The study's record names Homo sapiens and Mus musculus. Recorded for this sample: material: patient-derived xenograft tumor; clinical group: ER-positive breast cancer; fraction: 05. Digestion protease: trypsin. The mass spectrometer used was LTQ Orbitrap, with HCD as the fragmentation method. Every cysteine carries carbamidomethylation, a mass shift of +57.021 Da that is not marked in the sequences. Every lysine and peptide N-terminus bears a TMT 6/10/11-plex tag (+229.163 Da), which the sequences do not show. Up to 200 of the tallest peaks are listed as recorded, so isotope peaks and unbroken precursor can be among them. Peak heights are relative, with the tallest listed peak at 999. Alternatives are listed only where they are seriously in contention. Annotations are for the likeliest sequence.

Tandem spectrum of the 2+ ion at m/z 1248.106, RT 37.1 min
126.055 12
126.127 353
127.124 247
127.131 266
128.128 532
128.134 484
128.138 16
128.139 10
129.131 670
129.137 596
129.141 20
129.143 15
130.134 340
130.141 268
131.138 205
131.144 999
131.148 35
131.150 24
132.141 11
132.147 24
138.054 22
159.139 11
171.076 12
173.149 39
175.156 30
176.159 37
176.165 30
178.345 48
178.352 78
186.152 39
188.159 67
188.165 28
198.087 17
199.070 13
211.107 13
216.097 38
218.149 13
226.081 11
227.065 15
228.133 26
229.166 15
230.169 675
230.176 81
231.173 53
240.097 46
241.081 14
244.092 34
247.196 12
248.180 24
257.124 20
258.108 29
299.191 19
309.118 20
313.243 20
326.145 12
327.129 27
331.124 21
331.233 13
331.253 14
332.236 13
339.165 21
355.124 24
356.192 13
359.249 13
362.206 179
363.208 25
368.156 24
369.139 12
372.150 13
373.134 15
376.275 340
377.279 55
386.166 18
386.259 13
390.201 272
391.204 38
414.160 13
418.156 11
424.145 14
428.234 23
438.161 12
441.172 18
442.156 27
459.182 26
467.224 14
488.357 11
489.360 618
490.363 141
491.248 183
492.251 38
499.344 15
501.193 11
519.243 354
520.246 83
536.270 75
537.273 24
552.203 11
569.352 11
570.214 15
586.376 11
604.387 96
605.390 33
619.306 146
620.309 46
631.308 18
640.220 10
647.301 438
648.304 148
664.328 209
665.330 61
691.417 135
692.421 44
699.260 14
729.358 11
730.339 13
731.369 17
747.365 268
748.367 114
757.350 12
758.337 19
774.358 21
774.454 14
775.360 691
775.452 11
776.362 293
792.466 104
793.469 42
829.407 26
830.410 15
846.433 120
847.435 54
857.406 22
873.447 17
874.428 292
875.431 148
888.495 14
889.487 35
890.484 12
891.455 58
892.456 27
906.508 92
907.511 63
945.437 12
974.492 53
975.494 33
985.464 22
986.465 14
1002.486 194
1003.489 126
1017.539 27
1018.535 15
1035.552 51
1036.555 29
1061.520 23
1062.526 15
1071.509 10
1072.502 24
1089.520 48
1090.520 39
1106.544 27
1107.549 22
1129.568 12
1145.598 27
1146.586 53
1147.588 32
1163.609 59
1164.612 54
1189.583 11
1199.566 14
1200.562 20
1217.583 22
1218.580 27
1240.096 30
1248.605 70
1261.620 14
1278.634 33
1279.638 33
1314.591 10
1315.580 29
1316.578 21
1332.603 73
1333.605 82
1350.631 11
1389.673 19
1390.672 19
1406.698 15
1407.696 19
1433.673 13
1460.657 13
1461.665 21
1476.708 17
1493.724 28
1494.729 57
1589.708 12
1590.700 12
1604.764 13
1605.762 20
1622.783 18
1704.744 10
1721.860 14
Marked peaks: y1 +K 376.275, y2 +L 489.360, y3 +D 604.387, y4 +S 691.417, y5 +T 792.466, y6 +N 906.508, y7 +E 1035.552, y8 +Q 1163.609, y9 +D 1278.634, y10 +Q 1406.698, y11 +S 1493.724, y11^2 747.365, b1 +C 390.201, b2 +E 519.243, b3 +Q 647.301, b4 +Q 775.360, b5 +V 874.428, b6 +Q 1002.486, b7 +S 1089.520, b8 +Q 1217.583, b9 +D 1332.603, b10 +Q 1460.657, b11 +E 1589.708, y1-NH3 359.249, y3-H2O 586.376, y5-H2O 774.454, y6-H2O 888.495, y6-NH3 889.487, y7-H2O 1017.539, y8-H2O 1145.598, y8-NH3 1146.586, y9-NH3 1261.620, y9-NH3^2 631.308, y10-NH3 1389.673, y11-NH3 1476.708, y12-NH3 1604.764, b4-H2O 757.350, b4-NH3 758.337, b5-NH3 857.406, b6-NH3 985.464, b7-H2O 1071.509, b7-NH3 1072.502, b8-H2O 1199.566, b9-H2O 1314.591, b9-NH3 1315.580, a1 362.206, a2 491.248, a3 619.306, a5 846.433, a6 974.492, a7 1061.520, a8 1189.583, internal-QS-H2O 198.087, internal-QS 216.097, internal-QV 228.133, internal-EQ-H2O 240.097, internal-QD 244.092, internal-QQ 257.124, internal-EQ 258.108, internal-SQD 331.124, internal-DQE-H2O 355.124, internal-QQV 356.192, internal-EQQ-H2O 368.156, internal-QDQ 372.150, internal-DQE 373.134, internal-EQQ 386.166, internal-NTSD 418.156, internal-QSQD 459.182, internal-QDQE 501.193, tag ion 230.169, reporter ion 126.127, reporter ion 127.124, reporter ion 127.131, reporter ion 128.128, reporter ion 128.134, reporter ion 128.138, reporter ion 128.139, reporter ion 129.131, reporter ion 129.137, reporter ion 129.141, reporter ion 129.143, reporter ion 130.134, reporter ion 130.141, reporter ion 131.138, reporter ion 131.144, reporter ion 131.148, reporter ion 131.150, tag ion isotope 231.173, a1 isotope 363.208, y1 isotope 377.279, b1 isotope 391.204, y2 isotope 490.363, a2 isotope 492.251, b2 isotope 520.246, y3 isotope 605.390, a3 isotope 620.309, b3 isotope 648.304, y4 isotope 692.421, y5-H2O isotope 775.452, b4 isotope 776.362, y5 isotope 793.469, a5 isotope 847.435, b5 isotope 875.431, y6-NH3 isotope 890.484, y6 isotope 907.511, a6 isotope 975.494, b6-NH3 isotope 986.465, b6 isotope 1003.489, y7-H2O isotope 1018.535, y7 isotope 1036.555, a7 isotope 1062.526, b7 isotope 1090.520, y8-NH3 isotope 1147.588, y8 isotope 1164.612, b8-H2O isotope 1200.562, b8 isotope 1218.580, y9 isotope 1279.638, b9-NH3 isotope 1316.578, b9 isotope 1333.605, y10-NH3 isotope 1390.672, y10 isotope 1407.696, b10 isotope 1461.665, b11 isotope 1590.700, y12-NH3 isotope 1605.762
Call: CEQQVQSQDQENTSDLK, 99%
Modified residues: only the fixed ones
Monoisotopic mass: 2494.2011 Da
Matched intensity: 87%
Bonds covered: 16 of 16
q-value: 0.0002
Protein: Leucine-rich repeat flightless-interacting protein 1 (Lrrfip1, Q3UZ39)
Protein positions: 311-327
Organism: Mus musculus